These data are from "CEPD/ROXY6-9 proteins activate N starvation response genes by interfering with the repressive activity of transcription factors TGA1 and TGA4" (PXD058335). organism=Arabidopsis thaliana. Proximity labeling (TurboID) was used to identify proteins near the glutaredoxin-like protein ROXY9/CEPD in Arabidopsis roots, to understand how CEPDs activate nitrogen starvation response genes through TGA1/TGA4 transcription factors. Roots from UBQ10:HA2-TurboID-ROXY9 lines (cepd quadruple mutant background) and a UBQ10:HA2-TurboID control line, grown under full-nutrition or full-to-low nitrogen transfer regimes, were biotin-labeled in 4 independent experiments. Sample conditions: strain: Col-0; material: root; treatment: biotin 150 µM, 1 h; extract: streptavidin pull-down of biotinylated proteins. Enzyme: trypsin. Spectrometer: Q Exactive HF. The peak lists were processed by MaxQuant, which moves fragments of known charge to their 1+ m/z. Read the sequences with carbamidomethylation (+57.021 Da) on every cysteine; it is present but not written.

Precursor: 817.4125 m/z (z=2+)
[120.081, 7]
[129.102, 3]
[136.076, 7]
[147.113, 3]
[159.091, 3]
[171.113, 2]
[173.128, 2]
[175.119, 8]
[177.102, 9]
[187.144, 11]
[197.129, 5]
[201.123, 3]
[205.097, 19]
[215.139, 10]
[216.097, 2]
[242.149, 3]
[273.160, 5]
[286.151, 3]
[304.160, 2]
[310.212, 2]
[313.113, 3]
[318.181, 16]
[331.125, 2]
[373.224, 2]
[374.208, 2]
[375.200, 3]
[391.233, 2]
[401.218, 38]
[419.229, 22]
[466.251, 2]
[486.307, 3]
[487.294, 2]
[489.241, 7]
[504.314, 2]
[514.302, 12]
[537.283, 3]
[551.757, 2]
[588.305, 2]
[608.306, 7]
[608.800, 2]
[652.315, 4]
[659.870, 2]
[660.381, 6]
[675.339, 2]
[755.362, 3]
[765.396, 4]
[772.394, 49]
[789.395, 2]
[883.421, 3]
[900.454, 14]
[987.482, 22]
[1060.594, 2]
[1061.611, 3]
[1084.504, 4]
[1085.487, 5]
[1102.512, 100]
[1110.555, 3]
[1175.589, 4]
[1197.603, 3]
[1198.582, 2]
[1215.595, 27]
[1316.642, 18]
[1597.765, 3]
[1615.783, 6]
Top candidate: GFLTIN(+0.98)SQPSVNAER, probability 99%
Modifications: deamidation on N6
Precursor mass error: -0.2 ppm
Matched intensity: 83%
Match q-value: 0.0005
Stretches of unproven order: G1-F2
Peaks accounted for:
1102.512,y10
772.394,y7
401.218,b4-H2O
1215.595,y11
419.229,b4
987.482,y9
205.097,b2
1316.642,y12
318.181,b3
900.454,y8
514.302,b5-H2O
187.144,int LT-CO
215.139,int LT
177.102,a2
175.119,y1
608.306,y11²⁺
489.241,y4
120.081,immonium F
1085.487,y10-NH3
197.129,int LT-H2O
1084.504,y10-H2O
375.200,y3
286.151,y2-H2O
883.421,y8-NH3
755.362,y7-NH3
313.113,int N(+0.98)SQ-H2O
675.339,y6
588.305,y5
1198.582,y11-NH3
304.160,y2
331.125,int N(+0.98)SQ
391.233,a4
551.757,y10²⁺
216.097,int SQ